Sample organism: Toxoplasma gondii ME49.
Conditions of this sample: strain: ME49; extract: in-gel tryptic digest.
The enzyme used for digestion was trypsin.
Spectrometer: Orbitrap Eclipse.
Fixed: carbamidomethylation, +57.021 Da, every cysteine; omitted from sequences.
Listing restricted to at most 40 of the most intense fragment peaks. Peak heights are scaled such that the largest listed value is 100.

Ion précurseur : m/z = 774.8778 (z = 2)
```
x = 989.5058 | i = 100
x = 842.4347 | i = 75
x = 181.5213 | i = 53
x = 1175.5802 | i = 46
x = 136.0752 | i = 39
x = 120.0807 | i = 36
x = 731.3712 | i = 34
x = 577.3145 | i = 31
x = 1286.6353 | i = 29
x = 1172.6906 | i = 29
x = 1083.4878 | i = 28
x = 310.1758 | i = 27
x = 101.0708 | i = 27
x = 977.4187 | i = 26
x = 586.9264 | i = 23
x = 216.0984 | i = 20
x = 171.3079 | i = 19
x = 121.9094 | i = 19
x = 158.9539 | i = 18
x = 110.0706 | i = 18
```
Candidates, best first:
1. TGSQWFSFQAVYK (high)
Elemental formula: C74H101N17O20; Monoisotopic mass: 1547.7409 Da; Intensity explained: 57%; Bonds covered: 4 of 12; From protein: Transmembrane protein (TGME49_222300, S8GU09); Residues: 928-940; Organism: Toxoplasma gondii; Neutral mass: 1547.741 Da
What each peak is: 101.07 imm Q, 120.08 imm F, 136.08 imm Y, 216.10 internal-SQ, 310.18 y2, 842.43 y7, 989.51 y8, 1175.58 y9, 1286.64 y10-NH3